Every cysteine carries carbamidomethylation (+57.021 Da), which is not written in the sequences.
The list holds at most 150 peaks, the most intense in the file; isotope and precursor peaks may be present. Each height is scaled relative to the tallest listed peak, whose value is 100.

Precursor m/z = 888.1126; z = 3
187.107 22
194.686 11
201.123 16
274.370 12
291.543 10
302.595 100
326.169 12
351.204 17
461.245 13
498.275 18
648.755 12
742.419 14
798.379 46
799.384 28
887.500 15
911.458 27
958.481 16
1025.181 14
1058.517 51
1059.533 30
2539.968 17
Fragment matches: 351.204 = y(3) +GFK, 498.275 = y(4) +F, 798.379 = y(8), 911.458 = y(9) +L, 1058.517 = y(10) +F, 461.245 = b(4), 742.419 = b(7) +PAI, 958.481 = b(9) +TD, 799.384 = y(8) 13C
Assignment: KQGFPAITDTGIM(ox)DIFLGGEGFGFK [good, 90%]
Modified residues: oxidation on M13; Calculated monoisotopic mass: 2661.3149 Da; Precursor mass error: +0.4 ppm; Share of listed intensity explained: 46%; Backbone bonds with an ion: 8 of 24; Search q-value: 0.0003; Species: Aspergillus brasiliensis; Observed mass: 2661.316 Da; Residues whose order the peaks leave open: K1-F4, P5-I7, T8-D9, T10-I15, G18-G21, G23-K25

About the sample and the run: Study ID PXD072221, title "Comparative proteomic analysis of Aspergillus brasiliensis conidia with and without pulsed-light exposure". Sampled organism(s): Aspergillus brasiliensis CBS 101740. Recorded for this sample: strain: CBS 101740; material: conidia; treatment: untreated control; dose: 0 J/cm2. Digestion enzyme: trypsin. The instrument was Q Exactive HF.